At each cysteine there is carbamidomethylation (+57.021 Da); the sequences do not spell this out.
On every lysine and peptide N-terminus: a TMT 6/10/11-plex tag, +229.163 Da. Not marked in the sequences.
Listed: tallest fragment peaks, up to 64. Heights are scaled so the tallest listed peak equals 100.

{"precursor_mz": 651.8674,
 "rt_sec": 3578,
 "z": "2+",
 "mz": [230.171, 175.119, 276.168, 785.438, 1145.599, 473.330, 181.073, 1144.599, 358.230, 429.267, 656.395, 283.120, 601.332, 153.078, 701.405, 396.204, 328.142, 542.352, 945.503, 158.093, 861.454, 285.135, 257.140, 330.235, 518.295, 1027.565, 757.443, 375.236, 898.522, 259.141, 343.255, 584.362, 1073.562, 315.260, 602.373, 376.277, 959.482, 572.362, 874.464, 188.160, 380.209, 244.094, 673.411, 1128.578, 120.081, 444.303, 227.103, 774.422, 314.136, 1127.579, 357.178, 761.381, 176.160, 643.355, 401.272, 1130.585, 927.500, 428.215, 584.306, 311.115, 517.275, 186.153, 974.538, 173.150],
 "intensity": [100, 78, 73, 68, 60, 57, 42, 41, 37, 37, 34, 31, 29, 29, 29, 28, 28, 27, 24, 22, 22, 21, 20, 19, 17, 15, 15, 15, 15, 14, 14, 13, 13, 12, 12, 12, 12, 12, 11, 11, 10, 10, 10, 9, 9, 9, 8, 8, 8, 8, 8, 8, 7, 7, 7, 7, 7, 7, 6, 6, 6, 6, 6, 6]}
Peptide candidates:
1. QALNEIETR (confidence 0.99)
PTMs: only the fixed ones
Mass error: +4.6 ppm
Intensity explained: 48%
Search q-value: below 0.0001
Taxon: Mus musculus
Neutral mass: 1301.720 Da
Annotation: 230.171 -> tag ion, 175.119 -> y1, 276.168 -> y2, 785.438 -> b5, 358.230 -> b1, 429.267 -> b2, 656.395 -> b4, 542.352 -> b3, 945.503 -> y8, 158.093 -> y1-NH3, 330.235 -> a1, 518.295 -> y4, 1027.565 -> b7, 757.443 -> a5, 898.522 -> b6, 259.141 -> y2-NH3, 874.464 -> y7, 357.178 -> int(LNE), 761.381 -> y6, 643.355 -> precursor-NH3++, 401.272 -> a2, 927.500 -> y8-H2O, 428.215 -> int(ALNE)

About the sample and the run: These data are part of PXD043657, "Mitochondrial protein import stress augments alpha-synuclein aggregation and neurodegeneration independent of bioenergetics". The sample under study is from Mus musculus. Experimental condition: material: spinal cord, Triton X-100 insoluble fraction; extract: 0.5% Triton X-100 insoluble fraction. Proteins were proteolysed with trypsin. The experiment used Orbitrap Fusion Lumos as its mass spectrometer.